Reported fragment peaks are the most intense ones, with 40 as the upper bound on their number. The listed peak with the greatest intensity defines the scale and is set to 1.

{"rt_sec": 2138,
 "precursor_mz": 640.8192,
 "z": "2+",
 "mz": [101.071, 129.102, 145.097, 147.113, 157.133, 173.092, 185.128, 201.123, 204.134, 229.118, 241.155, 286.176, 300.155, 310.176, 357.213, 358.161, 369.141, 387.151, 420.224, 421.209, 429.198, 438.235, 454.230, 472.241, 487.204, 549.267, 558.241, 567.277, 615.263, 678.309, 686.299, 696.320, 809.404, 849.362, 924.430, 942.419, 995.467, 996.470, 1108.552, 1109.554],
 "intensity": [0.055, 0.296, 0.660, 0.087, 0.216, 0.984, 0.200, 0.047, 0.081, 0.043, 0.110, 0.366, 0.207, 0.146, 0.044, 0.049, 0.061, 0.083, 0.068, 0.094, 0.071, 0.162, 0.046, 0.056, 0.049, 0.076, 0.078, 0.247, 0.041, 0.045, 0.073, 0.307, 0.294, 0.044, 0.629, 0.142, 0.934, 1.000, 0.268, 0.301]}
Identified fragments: Q immonium (101.071) | y1-H2O+ (129.102) | a2+ (145.097) | y1+ (147.113) | int(AI-CO) (157.133) | b2+ (173.092) | int(AI) (185.128) | int(DI-CO) (201.123) | int(DI) (229.118) | b3+ (286.176) | int(IAD) (300.155) | y2+ (310.176) | b4+ (357.213) | int(DIE) (358.161) | int(EEQ-H2O) (369.141) | int(EEQ) (387.151) | y3-H2O+ (420.224) | y3-NH3+ (421.209) | int(ADIE) (429.198) | y3+ (438.235) | b5-H2O+ (454.230) | b5+ (472.241) | int(DIEE) (487.204) | y4-H2O+ (549.267) | y4+ (567.277) | y5-H2O+ (678.309) | y5+ (696.320) | y6+ (809.404) | y7+ (924.430) | y8+ (995.467) | y8+ iso1 (996.470) | y9+ (1108.552) | y9+ iso1 (1109.554)
Putative IDs: {"TAIADIEEQYK": "99%"}
PTMs: none | Calculated mass: 1279.6296 Da | Mass error: -4.5 ppm | Intensity explained: 94% | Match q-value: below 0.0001 | Residues the ladder does not order: T1-A2

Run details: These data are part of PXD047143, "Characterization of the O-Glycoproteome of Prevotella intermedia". Sample source (organism): Prevotella intermedia ATCC 25611 = DSM 20706. Sample conditions: strain: ATCC 25611. Digested with trypsin. The data come from Orbitrap Fusion Lumos.